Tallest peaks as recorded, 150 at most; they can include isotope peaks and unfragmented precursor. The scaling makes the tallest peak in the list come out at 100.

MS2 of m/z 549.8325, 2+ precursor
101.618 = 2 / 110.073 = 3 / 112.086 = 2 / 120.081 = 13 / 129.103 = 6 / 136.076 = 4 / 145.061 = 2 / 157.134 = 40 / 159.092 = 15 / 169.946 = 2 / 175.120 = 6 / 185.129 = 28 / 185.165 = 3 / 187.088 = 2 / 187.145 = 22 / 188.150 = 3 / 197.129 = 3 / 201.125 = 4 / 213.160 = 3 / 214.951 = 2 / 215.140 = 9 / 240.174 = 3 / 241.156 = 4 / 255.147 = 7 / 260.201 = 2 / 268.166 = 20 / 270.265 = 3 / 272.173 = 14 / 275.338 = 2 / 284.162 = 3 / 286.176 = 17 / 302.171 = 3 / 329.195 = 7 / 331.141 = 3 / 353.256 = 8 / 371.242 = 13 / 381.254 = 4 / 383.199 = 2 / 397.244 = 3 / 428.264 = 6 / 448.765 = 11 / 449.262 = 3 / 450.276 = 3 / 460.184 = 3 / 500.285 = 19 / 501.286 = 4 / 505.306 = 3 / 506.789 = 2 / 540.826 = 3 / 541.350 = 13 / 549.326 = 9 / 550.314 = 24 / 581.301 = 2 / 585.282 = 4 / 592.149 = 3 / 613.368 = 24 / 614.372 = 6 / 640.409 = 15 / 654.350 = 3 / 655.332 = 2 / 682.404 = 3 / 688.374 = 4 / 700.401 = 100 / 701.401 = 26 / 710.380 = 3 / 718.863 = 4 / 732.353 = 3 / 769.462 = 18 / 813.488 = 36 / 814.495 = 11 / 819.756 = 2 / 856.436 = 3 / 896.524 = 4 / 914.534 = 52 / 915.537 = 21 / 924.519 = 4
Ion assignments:
ion	m/z
y1	175.120
y2	272.173
y3	371.242
y4	500.285
y5	613.368
y6	700.401
y7	813.488
y8	914.534
b2	185.129
b3	286.176
y2-NH3	255.147
y8-H2O	896.524
y8-H2O²⁺	448.765
y9-H2O²⁺	505.306
b3-H2O	268.166
b4-H2O	381.254
a2	157.134
precursor-H2O²⁺	540.826
internal-LT-CO	187.145
internal-VP	197.129
internal-LS	201.125
internal-LT	215.140
internal-TLS-H2O	284.162
internal-TLS	302.171
immonium R-NH3	112.086
internal-LT-CO iso1	188.150
y8-H2O²⁺ iso1	449.262
y4 iso1	501.286
y5 iso1	614.372
y6 iso1	701.401
y7 iso1	814.495
y8 iso1	915.537
Sequence: ALTLSLEVPR
Estimated confidence: confident
Elemental formula: C49H87N13O15
Share of listed intensity explained: 69%
Cleavages seen: 8 of 9
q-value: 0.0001
From protein: histidine kinase (SAMN02745219_00661, A0A1M6CFJ7)
Protein positions: 331-340

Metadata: In terms of species, the sample is from Desulfofundulus sp. TPOSR. Sample conditions: strain: TPOSR (DSM 110707); genome: GCF_011393055.1; material: cells; treatment: lactate (20 mM) as electron donor; time: mid-exponential phase. Proteins were cut into peptides with trypsin. Fragmentation by HCD; spectra measured on Orbitrap Exploris 480.